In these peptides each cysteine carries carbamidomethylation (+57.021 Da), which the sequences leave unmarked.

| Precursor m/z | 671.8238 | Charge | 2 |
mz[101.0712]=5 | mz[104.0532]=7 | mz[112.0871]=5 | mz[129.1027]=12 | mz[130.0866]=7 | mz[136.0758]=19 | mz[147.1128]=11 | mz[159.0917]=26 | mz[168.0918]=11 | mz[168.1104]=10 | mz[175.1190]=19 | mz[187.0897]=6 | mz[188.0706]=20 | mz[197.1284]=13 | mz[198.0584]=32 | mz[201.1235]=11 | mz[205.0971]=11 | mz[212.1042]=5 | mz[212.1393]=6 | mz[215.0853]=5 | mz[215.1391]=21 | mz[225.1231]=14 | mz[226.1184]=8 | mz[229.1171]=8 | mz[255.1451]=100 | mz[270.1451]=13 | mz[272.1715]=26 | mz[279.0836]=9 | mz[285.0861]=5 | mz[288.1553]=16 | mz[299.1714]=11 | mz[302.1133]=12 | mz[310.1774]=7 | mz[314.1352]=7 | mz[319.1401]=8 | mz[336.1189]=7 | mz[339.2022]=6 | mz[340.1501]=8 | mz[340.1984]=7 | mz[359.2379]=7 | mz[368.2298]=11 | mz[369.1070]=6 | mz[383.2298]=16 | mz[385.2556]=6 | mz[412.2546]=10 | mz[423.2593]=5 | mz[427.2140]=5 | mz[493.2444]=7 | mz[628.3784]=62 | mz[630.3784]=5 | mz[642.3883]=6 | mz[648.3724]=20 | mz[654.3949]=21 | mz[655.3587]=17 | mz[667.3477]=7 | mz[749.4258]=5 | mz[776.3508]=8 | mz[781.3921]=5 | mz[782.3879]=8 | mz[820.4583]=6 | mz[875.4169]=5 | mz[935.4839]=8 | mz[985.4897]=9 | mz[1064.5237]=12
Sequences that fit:
1. ELDPNKQQANW: moderate
Measured neutral mass: 1341.633 Da
Ion assignments: 205.0971 y(1), 319.1401 y(2), 985.4897 y(8), 493.2444 y(8)++, 302.1133 y(2)-NH3, 225.1231 b(2)-H2O, 340.1501 b(3)-H2O, 215.1391 a(2), 101.0712 immonium Q, 159.0917 immonium W

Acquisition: The biological material was derived from Segatella baroniae B14. Prevotella bryantii B14 was grown anaerobically with or without monensin (ethanol vehicle control) and sampled over 72 h for label-free proteomics. The design compares monensin-treated and control cultures across time points, with triplicate cultures. Recorded for this sample: strain: B14; material: cells; medium: M2-B. Proteins were cut into peptides with trypsin. Mass spectrometer: Q Exactive HF. Fragmentation method: HCD.